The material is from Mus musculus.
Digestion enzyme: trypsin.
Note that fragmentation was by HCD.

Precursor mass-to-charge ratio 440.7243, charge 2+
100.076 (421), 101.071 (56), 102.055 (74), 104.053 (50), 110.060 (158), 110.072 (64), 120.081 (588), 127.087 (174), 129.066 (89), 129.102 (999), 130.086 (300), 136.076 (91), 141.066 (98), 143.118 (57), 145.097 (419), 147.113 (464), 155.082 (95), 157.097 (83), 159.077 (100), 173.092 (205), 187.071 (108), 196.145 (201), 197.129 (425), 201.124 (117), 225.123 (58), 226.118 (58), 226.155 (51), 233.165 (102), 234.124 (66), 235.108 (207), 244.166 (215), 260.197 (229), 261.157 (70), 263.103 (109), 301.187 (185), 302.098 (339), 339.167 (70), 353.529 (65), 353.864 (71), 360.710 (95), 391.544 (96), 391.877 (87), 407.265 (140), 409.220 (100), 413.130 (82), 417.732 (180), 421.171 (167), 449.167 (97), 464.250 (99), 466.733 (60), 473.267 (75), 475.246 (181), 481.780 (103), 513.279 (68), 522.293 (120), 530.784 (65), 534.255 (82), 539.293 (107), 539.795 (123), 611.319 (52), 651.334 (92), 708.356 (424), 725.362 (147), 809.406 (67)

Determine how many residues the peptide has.
Its length is 8 residues.

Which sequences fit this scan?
{"ATGEDFLK": 0.99}

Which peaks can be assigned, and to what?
{"147.11": "y1", "260.20": "y2", "407.27": "y3", "522.29": "y4", "651.33": "y5", "708.36": "y6", "809.41": "y7", "173.09": "b2", "129.10": "y1-H2O", "130.09": "y1-NH3", "155.08": "b2-H2O", "145.10": "a2", "302.10": "int. GED", "449.17": "int. GEDF", "102.06": "imm(E)", "120.08": "imm(F)"}